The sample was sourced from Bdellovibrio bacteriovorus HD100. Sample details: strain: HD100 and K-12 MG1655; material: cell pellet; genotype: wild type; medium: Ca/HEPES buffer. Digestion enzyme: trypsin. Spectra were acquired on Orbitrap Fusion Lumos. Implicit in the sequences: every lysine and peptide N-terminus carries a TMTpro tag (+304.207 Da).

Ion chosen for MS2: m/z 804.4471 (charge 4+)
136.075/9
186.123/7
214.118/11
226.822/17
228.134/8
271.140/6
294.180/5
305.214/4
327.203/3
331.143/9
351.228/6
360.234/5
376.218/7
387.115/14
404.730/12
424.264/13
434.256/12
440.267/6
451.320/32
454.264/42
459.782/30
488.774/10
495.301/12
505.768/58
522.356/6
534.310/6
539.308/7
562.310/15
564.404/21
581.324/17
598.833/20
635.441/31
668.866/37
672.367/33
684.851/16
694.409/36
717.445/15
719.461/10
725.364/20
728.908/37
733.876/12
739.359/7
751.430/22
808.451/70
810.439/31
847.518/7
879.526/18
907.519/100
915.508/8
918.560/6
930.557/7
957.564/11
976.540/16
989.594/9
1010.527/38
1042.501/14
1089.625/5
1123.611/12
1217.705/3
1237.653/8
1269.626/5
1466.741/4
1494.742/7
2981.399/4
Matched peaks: 451.320 y1, 564.404 y2, 635.441 y3, 930.557 b7, 534.310 b8++, 598.833 b9++, 672.367 b10++, 728.908 b11++, 810.439 b12++, 915.508 b14++, 918.560 y6-H2O, 459.782 y6-H2O++, 136.075 Y immonium, 305.214 cleaved tag
Putative peptide: SGTPIGIHEFIYPLTQGYDSVALK 85%; or none of these 15%
Chemical formula: C137[13C]14H234N30[15N]4O42
Calculated monoisotopic mass: 3213.7571 Da
Mass error: +0.7 ppm
Backbone bonds with an ion: 10 of 23
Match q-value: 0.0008
Protein match: Tyrosine--tRNA ligase (tyrS, Q6MNQ2)
Organism: Bdellovibrio bacteriovorus
Measured neutral mass: 3213.759 Da
Order taken from the database: S1-I7, P13-L14, T15-V21